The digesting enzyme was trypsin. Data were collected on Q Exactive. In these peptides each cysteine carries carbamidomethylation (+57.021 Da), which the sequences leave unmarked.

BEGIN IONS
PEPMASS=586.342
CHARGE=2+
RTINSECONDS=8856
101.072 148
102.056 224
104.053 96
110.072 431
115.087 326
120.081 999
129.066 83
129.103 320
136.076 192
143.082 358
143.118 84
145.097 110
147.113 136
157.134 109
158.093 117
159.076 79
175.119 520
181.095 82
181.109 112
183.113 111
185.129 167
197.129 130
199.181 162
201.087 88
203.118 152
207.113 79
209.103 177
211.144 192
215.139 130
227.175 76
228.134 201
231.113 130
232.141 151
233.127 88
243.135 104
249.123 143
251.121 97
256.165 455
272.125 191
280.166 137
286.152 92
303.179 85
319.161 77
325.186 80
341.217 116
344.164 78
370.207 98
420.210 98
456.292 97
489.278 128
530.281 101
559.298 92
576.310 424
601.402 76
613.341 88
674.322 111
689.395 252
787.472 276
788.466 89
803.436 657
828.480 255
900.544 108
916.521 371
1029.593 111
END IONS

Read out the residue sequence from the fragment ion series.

The neutral mass of the precursor (m/z 586.342, 2+) is 1170.669 Da.

With water plus a proton (19.018) as the starting point, the y ladder from the C-terminus reads:
y1 175.119: +156.101 = R
y2 232.141: +57.022 = G
y3 303.179: +71.038 = A
y? 489.278: +186.099 = possibly W, or S + V
y? 576.310: +87.032 = S
y? 689.395: +113.085 = L/I
y? 803.436: +114.041 = N
y? 916.521: +113.085 = L/I
From the last y ion up to MH+: 255.16 = possibly R + V

b ions in order from the N-terminus, measured from a proton (1.007):
b2 143.082: +142.075 = a gap consistent with A + A
b3 256.165: +113.083 = L/I

Partial sequence: [142.075 Da]LLNLS[186.099 Da]AGR. Each L may be isoleucine.

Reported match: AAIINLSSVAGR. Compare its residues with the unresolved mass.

The gap of 142.075 is AA, calculated 142.074.
The gap of 186.099 is SV, calculated 186.100.
Total: 1170.672 Da calculated, 1170.669 Da from the precursor.

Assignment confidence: high, 99%
Annotated peaks:
* 175.119 = y1 +R
* 232.141 = y2 +G
* 303.179 = y3 +A
* 489.278 = y5 +SV
* 576.310 = y6 +S
* 689.395 = y7 +L
* 803.436 = y8 +N
* 916.521 = y9 +I
* 143.082 = b2 +AA
* 256.165 = b3 +I
* 158.093 = y1-NH3
* 286.152 = y3-NH3
* 115.087 = a2
* 228.134 = internal VAG
* 341.217 = internal IIN
Probable co-eluting peptide: AAELGETLLVR, charge 2, m/z 586.34; its peaks: b3 272.125, y5 601.402, y7 787.472, y9 1029.593